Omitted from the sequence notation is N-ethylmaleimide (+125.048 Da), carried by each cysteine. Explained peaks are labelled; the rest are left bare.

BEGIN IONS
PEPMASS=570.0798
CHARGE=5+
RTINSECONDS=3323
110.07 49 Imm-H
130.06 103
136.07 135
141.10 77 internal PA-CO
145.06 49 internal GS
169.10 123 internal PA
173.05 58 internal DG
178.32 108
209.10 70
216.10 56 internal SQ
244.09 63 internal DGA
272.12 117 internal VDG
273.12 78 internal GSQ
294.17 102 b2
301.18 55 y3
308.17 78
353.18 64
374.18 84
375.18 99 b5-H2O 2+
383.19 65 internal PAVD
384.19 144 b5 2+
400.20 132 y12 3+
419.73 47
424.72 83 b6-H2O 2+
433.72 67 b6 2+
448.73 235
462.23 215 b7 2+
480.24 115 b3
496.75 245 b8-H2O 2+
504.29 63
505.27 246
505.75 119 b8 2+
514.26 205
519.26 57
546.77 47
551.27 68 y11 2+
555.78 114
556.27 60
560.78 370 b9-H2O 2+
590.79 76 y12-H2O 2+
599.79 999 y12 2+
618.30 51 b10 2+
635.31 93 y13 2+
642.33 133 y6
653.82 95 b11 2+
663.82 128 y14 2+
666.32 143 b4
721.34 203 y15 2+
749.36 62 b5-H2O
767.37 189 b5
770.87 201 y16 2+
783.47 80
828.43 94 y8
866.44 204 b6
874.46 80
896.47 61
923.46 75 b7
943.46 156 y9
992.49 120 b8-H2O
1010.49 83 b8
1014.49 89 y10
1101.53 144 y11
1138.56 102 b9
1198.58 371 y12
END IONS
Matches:
* RHWWTVGSQPAVDGAPSADSVHGFGPK | near certain, 99%
Matched intensity: 77% | Backbone bonds with an ion: 20 of 26 | Order not shown by the fragments: R1-H2, S20-V21, H22-F24, G25-K27

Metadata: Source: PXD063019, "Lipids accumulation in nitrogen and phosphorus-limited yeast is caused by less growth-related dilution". Species listed for the study: Yarrowia lipolytica and Rhodotorula toruloides. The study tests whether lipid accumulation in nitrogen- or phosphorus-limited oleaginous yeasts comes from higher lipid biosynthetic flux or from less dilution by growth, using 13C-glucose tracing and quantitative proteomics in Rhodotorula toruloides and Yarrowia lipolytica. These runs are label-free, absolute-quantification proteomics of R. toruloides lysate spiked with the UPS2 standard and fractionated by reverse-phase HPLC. Sample details: strain: IFO0880; material: cells; method: label-free data-dependent acquisition, Orbitrap Fusion Lumos. The peptides come from proteins digested with trypsin. Note that fragmentation was by HCD.